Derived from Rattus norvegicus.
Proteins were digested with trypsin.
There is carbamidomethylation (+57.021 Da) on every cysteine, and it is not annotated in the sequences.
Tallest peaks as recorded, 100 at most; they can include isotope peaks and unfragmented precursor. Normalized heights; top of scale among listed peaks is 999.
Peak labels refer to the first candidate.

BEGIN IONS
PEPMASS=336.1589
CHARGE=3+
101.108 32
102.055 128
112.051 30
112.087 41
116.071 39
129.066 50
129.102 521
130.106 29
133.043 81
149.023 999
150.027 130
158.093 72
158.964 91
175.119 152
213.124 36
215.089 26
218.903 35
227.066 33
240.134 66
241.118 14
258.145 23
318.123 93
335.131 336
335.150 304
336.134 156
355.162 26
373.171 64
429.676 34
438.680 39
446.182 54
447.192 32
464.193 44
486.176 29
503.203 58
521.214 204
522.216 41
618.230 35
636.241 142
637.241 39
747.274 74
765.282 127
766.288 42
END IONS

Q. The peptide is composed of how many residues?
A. Residue count: 8.

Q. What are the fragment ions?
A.
175.119 y1 +R
464.193 y3 +EC
521.214 y4 +G
636.241 y5 +N(deam)
765.282 y6 +E
447.192 y7++ +K
158.093 y1-NH3
318.123 y2-NH3
446.182 y3-H2O
503.203 y4-H2O
618.230 y5-H2O
747.274 y6-H2O
438.680 y7-NH3++
355.162 internal-KEN(deam)-H2O
373.171 internal-KEN(deam)
101.108 imm K
102.055 imm E
112.087 imm R-NH3
133.043 imm C(cam)
522.216 y4 13C
637.241 y5 13C
766.288 y6 13C

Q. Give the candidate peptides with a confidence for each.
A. IKEN(deam)GECR
Confidence in the match: near certain, 99%
Could also be: nothing close

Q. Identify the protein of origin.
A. Major urinary protein (P02761), residues 77 to 84 (not unique: other genes encoding it, 9).